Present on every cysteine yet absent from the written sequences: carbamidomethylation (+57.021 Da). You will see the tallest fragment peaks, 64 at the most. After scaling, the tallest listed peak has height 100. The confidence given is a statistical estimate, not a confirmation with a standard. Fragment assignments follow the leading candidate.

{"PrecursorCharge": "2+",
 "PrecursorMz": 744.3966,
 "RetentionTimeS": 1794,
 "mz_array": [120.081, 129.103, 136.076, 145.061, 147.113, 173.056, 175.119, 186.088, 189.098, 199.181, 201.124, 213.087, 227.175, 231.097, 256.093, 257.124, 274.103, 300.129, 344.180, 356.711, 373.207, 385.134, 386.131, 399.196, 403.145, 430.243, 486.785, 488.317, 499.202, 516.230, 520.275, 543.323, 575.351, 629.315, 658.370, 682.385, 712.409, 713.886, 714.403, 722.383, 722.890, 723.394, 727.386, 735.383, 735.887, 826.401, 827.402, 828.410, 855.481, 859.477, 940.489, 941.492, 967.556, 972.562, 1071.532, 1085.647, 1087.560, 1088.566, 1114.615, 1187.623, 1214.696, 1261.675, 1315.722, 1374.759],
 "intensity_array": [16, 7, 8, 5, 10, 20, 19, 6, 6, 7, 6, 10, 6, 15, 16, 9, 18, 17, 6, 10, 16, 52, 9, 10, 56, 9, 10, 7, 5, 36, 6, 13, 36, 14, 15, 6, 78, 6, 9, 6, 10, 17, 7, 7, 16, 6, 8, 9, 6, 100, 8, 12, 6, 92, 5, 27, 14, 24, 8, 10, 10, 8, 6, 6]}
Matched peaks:
- 175.119: y1
- 488.317: y4
- 575.351: y5
- 712.409: y6
- 356.711: y6++
- 859.477: y7
- 430.243: y7++
- 972.562: y8
- 486.785: y8++
- 1085.647: y9
- 543.323: y9++
- 1214.696: y10
- 658.370: y11++
- 173.056: b1
- 274.103: b2
- 403.145: b3
- 516.230: b4
- 629.315: b5
- 256.093: b2-H2O
- 385.134: b3-H2O
- 145.061: a1
- 735.887: p-NH3++
- 199.181: internal IL-CO
- 201.124: internal SL
- 213.087: internal TE-H2O
- 227.175: internal IL
- 231.097: internal TE
- 344.180: internal TEI
- 120.081: Imm-F
Proposed peptides:
* [Carbamyl]-ETEILFHSSLLR - 0.99
Modifications: carbamylation on the N-terminus
Formula: C66H106N18O21
Theoretical neutral mass: 1486.7780 Da
Matched intensity: 70%
Protein: Nucleolar protein 6 (NOL6, Q9H6R4)
Protein positions: 74-85
Precursor neutral mass: 1486.779 Da

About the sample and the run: organism=Homo sapiens. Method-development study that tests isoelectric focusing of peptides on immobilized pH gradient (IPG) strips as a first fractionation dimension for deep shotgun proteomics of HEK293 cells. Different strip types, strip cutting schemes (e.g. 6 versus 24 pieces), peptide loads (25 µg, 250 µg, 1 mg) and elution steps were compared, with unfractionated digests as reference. Sample details: run type: fraction series; strain: HEK293; material: cells; fraction: 09. Peptides were produced with trypsin as the protease. How were the ions fragmented? By HCD.